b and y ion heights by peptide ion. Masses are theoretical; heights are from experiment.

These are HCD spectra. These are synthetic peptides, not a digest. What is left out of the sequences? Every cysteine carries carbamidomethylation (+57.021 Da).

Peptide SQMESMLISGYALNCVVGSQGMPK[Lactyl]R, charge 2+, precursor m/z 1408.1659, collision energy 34
175.119 100 y1
216.098 72 b2
472.288 75 y3
660.350 30 y5
932.462 83 y8
1031.530 32 y9

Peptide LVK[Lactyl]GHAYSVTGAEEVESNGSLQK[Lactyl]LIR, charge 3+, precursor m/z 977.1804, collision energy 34
175.119 87 y1
213.160 11 b2
288.203 45 y2
401.287 34 y3
593.317 19 b11^2+
601.403 47 y4
607.356 16 b5
628.835 13 b12^2+
678.393 20 b6
693.357 19 b13^2+
729.462 41 y5
757.878 18 b14^2+
841.457 29 b7
842.546 33 y6
928.489 20 b8
929.578 37 y7
986.599 81 y8
1027.557 32 b9
1100.642 52 y9
1128.605 15 b10
1185.626 19 b11
1187.674 84 y10
1256.663 33 b12
1316.717 100 y11
1385.706 24 b13
1415.785 20 y12
1514.749 32 b14
1544.828 10 y13
1613.817 9 b15

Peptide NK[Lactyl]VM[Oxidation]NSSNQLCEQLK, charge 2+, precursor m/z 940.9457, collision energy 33
147.113 17 y1
260.197 13 y2
315.166 100 b2
414.235 26 b3
762.345 24 b6
918.471 11 y7

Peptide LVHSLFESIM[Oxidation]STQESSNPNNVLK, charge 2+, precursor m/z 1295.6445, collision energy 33
147.113 12 y1
260.197 21 y2
350.219 100 b3
437.251 64 b4
550.335 23 b5
684.404 74 y6
697.403 32 b6
798.447 28 y7
826.446 30 b7
885.479 23 y8
913.478 13 b8
972.511 28 y9
1101.553 22 y10
1229.612 16 y11
1330.660 19 y12
1417.692 34 y13

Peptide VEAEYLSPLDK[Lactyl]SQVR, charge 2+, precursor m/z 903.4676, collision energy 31
175.119 26 y1
229.118 31 b2
274.187 2 y2
300.155 24 b3
402.246 5 y3
429.198 21 b4
489.278 11 y4
507.783 10 y8^2+
551.299 6 y9^2+
592.261 7 b5
689.394 26 y5
705.345 4 b6
789.412 4 y13^2+
792.377 3 b7
804.421 8 y6
816.412 1 b14^2+
853.933 1 y14^2+
889.430 2 b8
917.505 5 y7
1014.558 100 y8
1101.590 78 y9
1214.674 35 y10
1377.737 17 y11
1404.689 1 b12
1506.780 4 y12
1577.817 4 y13
1706.859 1 y14

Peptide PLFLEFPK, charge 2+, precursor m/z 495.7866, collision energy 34
147.113 19 y1
211.144 46 b2
244.166 100 y2
358.213 15 b3
391.234 42 y3
471.297 5 b4
520.277 14 y4
600.339 9 b5
633.361 20 y5
747.408 4 b6
780.429 70 y6
893.513 30 y7